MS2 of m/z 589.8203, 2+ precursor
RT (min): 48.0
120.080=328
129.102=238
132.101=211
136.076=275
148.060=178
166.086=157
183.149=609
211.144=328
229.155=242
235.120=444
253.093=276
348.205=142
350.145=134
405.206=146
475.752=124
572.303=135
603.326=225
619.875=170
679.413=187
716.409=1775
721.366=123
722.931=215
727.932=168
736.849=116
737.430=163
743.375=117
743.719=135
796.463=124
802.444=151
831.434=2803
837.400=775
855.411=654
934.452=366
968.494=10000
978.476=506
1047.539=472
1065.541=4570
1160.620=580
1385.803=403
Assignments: 132.101 (y1), 183.149 (a2), 211.144 (b2), 235.120 (PH internal), 253.093 (HD internal), 348.205 (b3), 350.145 (PHD internal), 475.752 (y7-18^2), 603.326 (y4), 716.409 (y5), 831.434 (y6), 968.494 (y7), 1047.539 (b8), 1065.541 (y8)
Rank 1: LPHDIRWEL (prob. 0.99)
Chemical formula: C55H83N15O14 | Calculated mass: 1177.6244 Da | Mass error: +1.4 ppm | Explained intensity: 77% | Backbone bonds with an ion: 6 of 8 | Protein: Kelch domain-containing protein 3 (KLHDC3, Q9BQ90) | Residues: 356-364 | Taxon: Homo sapiens | Measured neutral mass: 1177.626 Da | Order taken from the database: R6-E8

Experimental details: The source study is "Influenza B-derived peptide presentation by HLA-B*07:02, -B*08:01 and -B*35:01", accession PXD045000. The specimen is from Homo sapiens. There was no protease digestion in this experiment. The spectra were recorded on Q Exactive.